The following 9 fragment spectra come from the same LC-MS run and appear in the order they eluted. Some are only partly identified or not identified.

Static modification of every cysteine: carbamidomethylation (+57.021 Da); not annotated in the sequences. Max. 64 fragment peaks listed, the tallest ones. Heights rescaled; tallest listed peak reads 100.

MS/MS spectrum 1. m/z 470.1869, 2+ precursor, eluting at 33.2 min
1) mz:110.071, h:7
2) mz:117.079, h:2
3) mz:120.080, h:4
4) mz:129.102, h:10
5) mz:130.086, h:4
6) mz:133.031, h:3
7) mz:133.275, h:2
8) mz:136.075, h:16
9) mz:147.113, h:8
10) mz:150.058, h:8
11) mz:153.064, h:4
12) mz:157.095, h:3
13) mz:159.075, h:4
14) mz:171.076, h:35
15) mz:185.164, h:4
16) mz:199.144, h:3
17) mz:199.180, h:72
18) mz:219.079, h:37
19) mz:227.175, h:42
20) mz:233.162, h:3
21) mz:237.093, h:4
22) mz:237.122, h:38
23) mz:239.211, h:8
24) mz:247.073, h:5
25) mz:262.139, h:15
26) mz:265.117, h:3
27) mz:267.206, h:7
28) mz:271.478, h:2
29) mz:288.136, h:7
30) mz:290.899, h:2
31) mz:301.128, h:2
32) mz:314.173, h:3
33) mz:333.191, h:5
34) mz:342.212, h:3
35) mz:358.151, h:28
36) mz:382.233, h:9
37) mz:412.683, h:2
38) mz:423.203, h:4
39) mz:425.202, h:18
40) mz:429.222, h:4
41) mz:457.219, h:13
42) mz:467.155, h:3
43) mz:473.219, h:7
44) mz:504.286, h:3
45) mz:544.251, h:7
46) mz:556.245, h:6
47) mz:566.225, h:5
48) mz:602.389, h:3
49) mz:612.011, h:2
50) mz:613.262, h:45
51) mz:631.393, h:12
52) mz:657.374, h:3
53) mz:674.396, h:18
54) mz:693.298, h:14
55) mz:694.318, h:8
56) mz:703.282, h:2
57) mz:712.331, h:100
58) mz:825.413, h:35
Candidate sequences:
1. DMGYHVSM	55%
Fragment annotation:
m/z 219.079: a2
m/z 136.075: imm. Y
m/z 693.298: y6
m/z 150.058: y1
m/z 473.219: y4
m/z 110.071: imm. H
m/z 247.073: b2
m/z 237.093: y2
m/z 467.155: b4
m/z 703.282: b6
m/z 412.683: y7^2

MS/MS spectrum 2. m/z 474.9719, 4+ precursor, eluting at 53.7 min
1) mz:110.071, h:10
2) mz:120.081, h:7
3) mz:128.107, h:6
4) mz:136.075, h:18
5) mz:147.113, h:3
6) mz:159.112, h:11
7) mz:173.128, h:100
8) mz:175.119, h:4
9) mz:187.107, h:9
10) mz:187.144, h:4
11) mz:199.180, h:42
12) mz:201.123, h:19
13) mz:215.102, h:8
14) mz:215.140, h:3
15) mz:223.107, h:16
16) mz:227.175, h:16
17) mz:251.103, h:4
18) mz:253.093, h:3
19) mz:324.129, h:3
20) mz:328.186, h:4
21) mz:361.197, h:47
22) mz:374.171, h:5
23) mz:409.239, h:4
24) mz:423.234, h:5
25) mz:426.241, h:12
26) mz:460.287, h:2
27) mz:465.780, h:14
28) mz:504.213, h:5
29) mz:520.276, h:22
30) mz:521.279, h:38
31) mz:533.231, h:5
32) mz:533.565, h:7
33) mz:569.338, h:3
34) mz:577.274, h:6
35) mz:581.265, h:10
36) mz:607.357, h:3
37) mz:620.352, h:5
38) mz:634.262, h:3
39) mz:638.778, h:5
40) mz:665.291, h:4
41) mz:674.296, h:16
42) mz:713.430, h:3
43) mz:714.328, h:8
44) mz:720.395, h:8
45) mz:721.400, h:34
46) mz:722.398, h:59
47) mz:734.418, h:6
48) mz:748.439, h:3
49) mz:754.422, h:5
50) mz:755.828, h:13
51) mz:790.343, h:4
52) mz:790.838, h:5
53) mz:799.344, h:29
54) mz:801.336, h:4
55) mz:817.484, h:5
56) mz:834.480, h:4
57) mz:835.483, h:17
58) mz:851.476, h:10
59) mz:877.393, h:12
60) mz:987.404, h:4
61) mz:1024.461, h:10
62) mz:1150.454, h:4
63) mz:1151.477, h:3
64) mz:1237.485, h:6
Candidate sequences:
1. SIVSYADHFYHTDWR	99%
Fragment annotation:
m/z 173.128: a2
m/z 361.197: y2
m/z 799.344: y12^2
m/z 201.123: b2
m/z 136.075: imm. Y
m/z 674.296: y10^2
m/z 223.107: internal-SY-CO
m/z 755.828: y11^2
m/z 877.393: y6
m/z 159.112: internal-VS-CO
m/z 1024.461: y7
m/z 110.071: imm. H
m/z 581.265: y8^2
m/z 187.107: internal-VS
m/z 714.328: y5
m/z 120.081: imm. F
m/z 533.565: y12^3 iso1
m/z 577.274: y4
m/z 533.231: y12^3
m/z 638.778: y9^2
m/z 790.838: y12-H2O^2 iso1
m/z 790.343: y12-H2O^2
m/z 665.291: y10-H2O^2
m/z 175.119: y1
m/z 251.103: internal-SY
m/z 324.129: internal-ADH
m/z 253.093: internal-DH

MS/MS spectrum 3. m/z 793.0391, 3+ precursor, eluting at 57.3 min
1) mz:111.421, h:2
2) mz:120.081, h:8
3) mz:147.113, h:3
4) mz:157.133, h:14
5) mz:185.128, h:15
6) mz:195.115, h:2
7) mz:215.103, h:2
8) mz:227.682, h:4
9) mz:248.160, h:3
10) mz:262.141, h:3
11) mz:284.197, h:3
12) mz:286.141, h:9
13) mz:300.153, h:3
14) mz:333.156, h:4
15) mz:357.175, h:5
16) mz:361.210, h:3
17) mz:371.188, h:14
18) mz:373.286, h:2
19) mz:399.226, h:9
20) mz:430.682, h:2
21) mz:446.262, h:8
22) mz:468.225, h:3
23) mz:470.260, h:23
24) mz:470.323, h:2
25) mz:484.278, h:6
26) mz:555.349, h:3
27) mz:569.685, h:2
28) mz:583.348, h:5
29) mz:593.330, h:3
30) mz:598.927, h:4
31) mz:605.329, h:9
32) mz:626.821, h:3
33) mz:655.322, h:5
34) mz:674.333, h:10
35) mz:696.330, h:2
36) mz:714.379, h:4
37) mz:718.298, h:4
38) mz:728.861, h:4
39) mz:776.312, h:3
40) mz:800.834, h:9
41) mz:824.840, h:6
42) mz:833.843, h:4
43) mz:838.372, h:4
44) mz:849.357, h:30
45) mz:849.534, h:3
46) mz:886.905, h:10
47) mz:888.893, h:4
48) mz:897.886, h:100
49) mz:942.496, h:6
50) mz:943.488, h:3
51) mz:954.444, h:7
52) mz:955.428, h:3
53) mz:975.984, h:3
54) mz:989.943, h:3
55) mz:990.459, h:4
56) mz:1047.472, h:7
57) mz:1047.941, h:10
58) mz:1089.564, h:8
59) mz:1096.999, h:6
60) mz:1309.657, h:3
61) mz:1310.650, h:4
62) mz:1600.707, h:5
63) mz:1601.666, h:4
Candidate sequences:
1. AIVDALPPPCESACTVPTDVDK and a sodium ion in place of a proton (+21.982 Da), position not fixed by the fragments	90%
Fragment annotation:
m/z 897.886: y16^2
m/z 849.357: y15^2
m/z 470.260: b5
m/z 185.128: b2
m/z 157.133: a2
m/z 674.333: y6
m/z 399.226: b4
m/z 800.834: y14^2
m/z 286.141: internal-VDA
m/z 1047.472: y19^2
m/z 954.444: y17^2
m/z 1096.999: y20^2
m/z 583.348: b6
m/z 888.893: y16-H2O^2
m/z 300.153: internal-DAL
m/z 989.943: y18^2
m/z 284.197: b3
m/z 555.349: a6
m/z 361.210: y3
m/z 262.141: y2
m/z 147.113: y1
m/z 195.115: internal-PP
m/z 215.103: internal-VD

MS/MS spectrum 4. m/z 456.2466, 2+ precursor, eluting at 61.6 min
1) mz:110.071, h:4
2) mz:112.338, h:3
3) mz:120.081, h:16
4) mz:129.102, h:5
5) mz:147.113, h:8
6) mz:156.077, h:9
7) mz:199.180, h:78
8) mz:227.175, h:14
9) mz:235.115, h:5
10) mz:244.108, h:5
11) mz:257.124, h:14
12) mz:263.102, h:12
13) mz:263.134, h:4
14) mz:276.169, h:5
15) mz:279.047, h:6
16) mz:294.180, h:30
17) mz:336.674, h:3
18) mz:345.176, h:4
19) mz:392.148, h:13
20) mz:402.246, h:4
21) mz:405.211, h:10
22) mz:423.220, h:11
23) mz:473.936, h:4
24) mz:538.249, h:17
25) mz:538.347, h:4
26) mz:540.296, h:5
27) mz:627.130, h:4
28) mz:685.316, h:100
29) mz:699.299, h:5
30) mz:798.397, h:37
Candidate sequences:
1. LLFDEFK	99%
Fragment annotation:
m/z 685.316: y5
m/z 199.180: a2
m/z 798.397: y6
m/z 294.180: y2
m/z 538.249: y4
m/z 120.081: imm. F
m/z 227.175: b2
m/z 263.102: internal-FD
m/z 423.220: y3
m/z 405.211: y3-H2O
m/z 147.113: y1
m/z 129.102: y1-H2O
m/z 276.169: y2-H2O

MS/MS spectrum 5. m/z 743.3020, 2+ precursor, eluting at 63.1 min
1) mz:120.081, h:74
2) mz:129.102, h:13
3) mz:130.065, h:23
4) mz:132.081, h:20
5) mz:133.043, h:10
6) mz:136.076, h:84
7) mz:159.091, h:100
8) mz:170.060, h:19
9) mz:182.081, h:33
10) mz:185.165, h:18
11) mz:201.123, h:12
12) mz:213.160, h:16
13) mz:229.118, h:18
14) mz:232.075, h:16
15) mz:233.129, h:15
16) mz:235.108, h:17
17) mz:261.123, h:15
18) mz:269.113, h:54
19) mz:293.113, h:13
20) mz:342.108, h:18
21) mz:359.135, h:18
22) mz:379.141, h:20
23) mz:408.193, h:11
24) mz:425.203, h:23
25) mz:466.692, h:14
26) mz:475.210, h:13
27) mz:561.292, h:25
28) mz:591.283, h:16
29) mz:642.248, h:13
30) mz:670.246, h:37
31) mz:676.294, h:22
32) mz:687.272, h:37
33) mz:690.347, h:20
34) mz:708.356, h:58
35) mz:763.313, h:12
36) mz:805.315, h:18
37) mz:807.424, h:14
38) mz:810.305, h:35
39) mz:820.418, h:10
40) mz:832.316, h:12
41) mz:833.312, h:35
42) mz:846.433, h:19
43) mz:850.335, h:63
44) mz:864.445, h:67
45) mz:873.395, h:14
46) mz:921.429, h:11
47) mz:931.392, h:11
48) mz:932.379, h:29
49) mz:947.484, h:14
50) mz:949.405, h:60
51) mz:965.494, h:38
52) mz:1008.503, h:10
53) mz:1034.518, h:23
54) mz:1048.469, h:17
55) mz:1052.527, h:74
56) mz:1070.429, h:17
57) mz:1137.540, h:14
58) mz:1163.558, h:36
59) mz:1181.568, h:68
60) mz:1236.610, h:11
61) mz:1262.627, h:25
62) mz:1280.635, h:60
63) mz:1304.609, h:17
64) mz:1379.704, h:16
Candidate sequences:
1. CAFSSQEPYFSY	80%
Fragment annotation:
m/z 136.076: imm. Y
m/z 120.081: imm. F
m/z 269.113: y2
m/z 810.305: b7
m/z 182.081: y1
m/z 676.294: y5
m/z 379.141: b3
m/z 1070.429: b9
m/z 232.075: b2
m/z 408.193: internal-PYF
m/z 133.043: a1

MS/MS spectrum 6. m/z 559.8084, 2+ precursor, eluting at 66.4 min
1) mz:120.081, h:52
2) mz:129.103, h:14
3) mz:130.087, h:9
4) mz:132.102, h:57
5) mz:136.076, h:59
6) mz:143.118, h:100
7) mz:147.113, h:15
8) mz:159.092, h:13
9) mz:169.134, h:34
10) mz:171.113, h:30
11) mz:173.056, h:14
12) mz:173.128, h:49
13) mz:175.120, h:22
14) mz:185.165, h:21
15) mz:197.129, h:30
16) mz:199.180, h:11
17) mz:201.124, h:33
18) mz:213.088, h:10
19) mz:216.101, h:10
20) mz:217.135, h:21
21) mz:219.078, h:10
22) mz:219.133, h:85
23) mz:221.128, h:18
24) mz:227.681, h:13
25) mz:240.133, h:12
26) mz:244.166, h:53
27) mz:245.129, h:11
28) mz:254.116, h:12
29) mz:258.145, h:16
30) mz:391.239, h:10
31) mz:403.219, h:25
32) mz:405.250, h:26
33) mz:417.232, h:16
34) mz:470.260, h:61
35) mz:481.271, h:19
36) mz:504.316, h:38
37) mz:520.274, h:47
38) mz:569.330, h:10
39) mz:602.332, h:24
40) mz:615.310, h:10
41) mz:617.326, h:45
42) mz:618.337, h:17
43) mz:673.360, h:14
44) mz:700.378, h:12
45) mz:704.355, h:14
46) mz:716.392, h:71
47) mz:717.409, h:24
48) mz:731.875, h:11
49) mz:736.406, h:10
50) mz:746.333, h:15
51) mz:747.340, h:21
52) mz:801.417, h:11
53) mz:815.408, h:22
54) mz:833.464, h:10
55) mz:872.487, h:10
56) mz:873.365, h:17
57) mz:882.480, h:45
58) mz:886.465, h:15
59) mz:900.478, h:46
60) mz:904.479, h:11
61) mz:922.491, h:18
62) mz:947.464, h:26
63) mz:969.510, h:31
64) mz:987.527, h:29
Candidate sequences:
1. VPPPLPDPSSI	98%
Fragment annotation:
m/z 219.133: y2
m/z 716.392: b7
m/z 132.102: y1
m/z 520.274: internal-PPLPD
m/z 900.478: b9
m/z 617.326: internal-PPPLPD
m/z 882.480: b9-H2O
m/z 504.316: b5
m/z 169.134: a2
m/z 201.124: y2-H2O
m/z 969.510: b10-H2O
m/z 197.129: b2
m/z 987.527: b10
m/z 405.250: internal-PPPL
m/z 403.219: y4
m/z 922.491: y9
m/z 904.479: y9-H2O
m/z 615.310: y6
m/z 872.487: a9
m/z 391.239: b4

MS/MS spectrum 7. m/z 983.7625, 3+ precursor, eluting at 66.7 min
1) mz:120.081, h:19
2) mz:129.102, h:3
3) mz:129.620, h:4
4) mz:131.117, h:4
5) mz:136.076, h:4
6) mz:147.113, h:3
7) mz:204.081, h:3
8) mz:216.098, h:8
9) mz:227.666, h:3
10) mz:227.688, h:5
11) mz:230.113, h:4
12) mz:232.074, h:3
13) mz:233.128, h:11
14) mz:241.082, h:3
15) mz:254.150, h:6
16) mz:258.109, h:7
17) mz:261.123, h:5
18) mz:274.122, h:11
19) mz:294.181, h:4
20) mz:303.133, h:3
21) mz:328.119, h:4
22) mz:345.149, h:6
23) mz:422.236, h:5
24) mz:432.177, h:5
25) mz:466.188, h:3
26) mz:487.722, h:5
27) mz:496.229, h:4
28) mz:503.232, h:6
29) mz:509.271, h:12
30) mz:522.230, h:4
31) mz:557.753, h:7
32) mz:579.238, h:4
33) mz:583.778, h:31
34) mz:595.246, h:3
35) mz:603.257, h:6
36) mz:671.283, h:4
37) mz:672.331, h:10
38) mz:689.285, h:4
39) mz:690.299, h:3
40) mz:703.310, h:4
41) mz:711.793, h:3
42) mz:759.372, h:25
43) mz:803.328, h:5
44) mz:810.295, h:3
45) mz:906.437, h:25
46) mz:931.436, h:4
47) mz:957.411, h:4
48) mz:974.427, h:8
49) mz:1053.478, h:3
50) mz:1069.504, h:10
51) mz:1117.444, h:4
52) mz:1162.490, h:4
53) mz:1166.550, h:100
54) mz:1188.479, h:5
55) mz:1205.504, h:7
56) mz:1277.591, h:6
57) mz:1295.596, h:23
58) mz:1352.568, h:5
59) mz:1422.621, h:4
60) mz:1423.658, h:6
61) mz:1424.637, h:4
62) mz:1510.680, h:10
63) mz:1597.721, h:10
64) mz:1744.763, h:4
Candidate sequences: no reliable match

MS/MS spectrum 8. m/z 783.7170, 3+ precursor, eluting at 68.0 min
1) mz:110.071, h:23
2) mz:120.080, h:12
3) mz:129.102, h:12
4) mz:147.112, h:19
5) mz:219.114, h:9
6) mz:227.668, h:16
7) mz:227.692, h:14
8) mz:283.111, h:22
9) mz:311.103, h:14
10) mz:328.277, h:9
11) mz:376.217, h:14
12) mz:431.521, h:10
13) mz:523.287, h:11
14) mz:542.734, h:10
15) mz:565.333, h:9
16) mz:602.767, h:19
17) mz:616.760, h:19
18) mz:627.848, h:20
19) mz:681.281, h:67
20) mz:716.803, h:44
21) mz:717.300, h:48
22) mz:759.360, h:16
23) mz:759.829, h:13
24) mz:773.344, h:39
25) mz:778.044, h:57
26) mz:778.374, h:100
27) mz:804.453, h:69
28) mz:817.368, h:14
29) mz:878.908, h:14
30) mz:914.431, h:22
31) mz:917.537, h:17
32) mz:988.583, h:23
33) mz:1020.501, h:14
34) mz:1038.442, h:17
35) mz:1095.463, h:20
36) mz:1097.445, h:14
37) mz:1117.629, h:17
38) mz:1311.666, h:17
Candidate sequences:
1. KGET[Dehydrated]FSCM[Oxidation]VGHEALPLAFTQK	20%
2. KGETFS[Dehydrated]CM[Oxidation]VGHEALPLAFTQK	10%
3. KGE[Dehydrated]TFSCM[Oxidation]VGHEALPLAFTQK	10%
Fragment annotation (best match):
m/z 778.374: precursor-NH3^3 iso1
m/z 804.453: y7
m/z 681.281: b12^2
m/z 778.044: precursor-NH3^3
m/z 717.300: b13^2 iso1
m/z 716.803: b13^2
m/z 773.344: b14^2
m/z 988.583: y9
m/z 110.071: imm. H
m/z 1095.463: b10
m/z 627.848: y11^2
m/z 616.760: b11^2
m/z 147.112: y1
m/z 1117.629: y10
m/z 1038.442: b9
m/z 917.537: y8
m/z 376.217: y3
m/z 120.080: imm. F
m/z 129.102: y1-H2O
m/z 523.287: y4
m/z 219.114: internal-AF

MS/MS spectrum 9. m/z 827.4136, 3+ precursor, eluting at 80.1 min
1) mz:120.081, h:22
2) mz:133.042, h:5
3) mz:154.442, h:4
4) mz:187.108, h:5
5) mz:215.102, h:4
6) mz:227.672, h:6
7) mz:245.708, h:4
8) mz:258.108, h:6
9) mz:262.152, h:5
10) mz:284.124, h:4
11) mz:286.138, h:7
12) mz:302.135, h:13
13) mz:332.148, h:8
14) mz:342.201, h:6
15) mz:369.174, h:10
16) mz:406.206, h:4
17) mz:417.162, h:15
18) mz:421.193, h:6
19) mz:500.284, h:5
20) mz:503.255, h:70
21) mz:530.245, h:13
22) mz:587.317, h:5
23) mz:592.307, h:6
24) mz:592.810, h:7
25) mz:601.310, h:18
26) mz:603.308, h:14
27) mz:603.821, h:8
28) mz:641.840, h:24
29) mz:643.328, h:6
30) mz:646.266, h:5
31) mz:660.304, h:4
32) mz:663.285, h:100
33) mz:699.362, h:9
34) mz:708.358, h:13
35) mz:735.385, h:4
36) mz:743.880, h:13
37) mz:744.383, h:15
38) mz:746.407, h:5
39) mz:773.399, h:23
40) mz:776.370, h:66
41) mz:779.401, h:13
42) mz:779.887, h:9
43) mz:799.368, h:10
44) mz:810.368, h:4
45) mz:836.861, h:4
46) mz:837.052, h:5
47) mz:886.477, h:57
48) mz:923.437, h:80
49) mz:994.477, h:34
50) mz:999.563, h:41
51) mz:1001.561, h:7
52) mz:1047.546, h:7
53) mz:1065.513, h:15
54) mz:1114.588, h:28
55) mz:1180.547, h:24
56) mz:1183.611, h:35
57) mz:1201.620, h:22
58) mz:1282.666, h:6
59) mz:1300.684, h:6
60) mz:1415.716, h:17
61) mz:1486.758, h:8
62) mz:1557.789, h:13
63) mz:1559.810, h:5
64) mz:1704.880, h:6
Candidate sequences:
1. EVGT[Dehydrated]PHGIILDSVDAAFICPGSSR	75%
Fragment annotation:
m/z 663.285: y6
m/z 923.437: y8
m/z 503.255: y5
m/z 776.370: y7
m/z 886.477: b9
m/z 999.563: b10
m/z 1183.611: b12-H2O
m/z 994.477: y9
m/z 1114.588: b11
m/z 1180.547: y11
m/z 641.840: b13-H2O^2
m/z 773.399: b8
m/z 1201.620: b12
m/z 120.081: imm. F
m/z 601.310: b12^2
m/z 1415.716: b14
m/z 417.162: internal-DSVD
m/z 1065.513: y10
m/z 744.383: b15^2 iso1
m/z 743.880: b15^2
m/z 779.401: b16^2
m/z 1557.789: b16
m/z 302.135: internal-DSV
m/z 708.358: b14^2
m/z 369.174: b4
m/z 699.362: b14-H2O^2
m/z 1486.758: b15
m/z 332.148: y6^2
m/z 1047.546: y20-H2O^2
m/z 286.138: b3
m/z 592.810: b12-H2O^2 iso1
m/z 592.307: b12-H2O^2
m/z 1300.684: b13
m/z 258.108: internal-DAA
m/z 1282.666: b13-H2O
m/z 342.201: internal-ILD
m/z 421.193: internal-FIC
m/z 1704.880: b17
m/z 646.266: y6-NH3
m/z 500.284: b10^2
m/z 262.152: y2
m/z 187.108: internal-SV
m/z 133.042: imm. C(cam)
m/z 660.304: b7
m/z 284.124: internal-DSV-H2O
m/z 215.102: internal-VD
m/z 406.206: y4

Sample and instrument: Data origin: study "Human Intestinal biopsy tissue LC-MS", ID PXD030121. The sample under study is from Homo sapiens. Experimental condition: material: colon biopsy tissue; clinical group: severe ulcerative colitis; treatment: none (no infliximab history). The digest was prepared with trypsin. MS instrument: Orbitrap Exploris 480 | fragmentation: HCD.